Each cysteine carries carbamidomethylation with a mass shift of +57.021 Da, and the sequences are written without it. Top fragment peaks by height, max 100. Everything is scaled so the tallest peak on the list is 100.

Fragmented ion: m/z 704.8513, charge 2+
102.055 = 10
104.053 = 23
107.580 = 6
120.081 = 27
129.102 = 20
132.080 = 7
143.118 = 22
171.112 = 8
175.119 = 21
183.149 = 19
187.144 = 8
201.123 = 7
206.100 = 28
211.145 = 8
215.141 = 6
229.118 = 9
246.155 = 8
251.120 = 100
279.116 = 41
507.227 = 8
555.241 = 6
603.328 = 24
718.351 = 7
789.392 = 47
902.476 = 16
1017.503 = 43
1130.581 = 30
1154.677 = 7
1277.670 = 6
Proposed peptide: MFLDIADIWER [low, 60%]; else MFLDIADLWER [very low, 10%]; else MFIDIADLWER [very low, 10%]; else MFLDLADLWER [very low, 10%]
Mass alone cannot separate the I and L versions.
Precursor neutral mass: 1407.688 Da
Labelled peaks for the first candidate: 102.06 imm(E); 104.05 imm(M); 120.08 imm(F); 175.12 y1; 201.12 int(LD-CO); 229.12 int(LD); 251.12 a2; 279.12 b2; 507.23 b4; 603.33 y4; 718.35 y5; 789.39 y6; 902.48 y7; 1017.50 y8; 1130.58 y9; 1277.67 y10

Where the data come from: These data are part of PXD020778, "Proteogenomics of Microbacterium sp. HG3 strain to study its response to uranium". Taxon: Microbacterium sp. Proteins were cut into peptides with trypsin. The measurements were made on Q Exactive HF.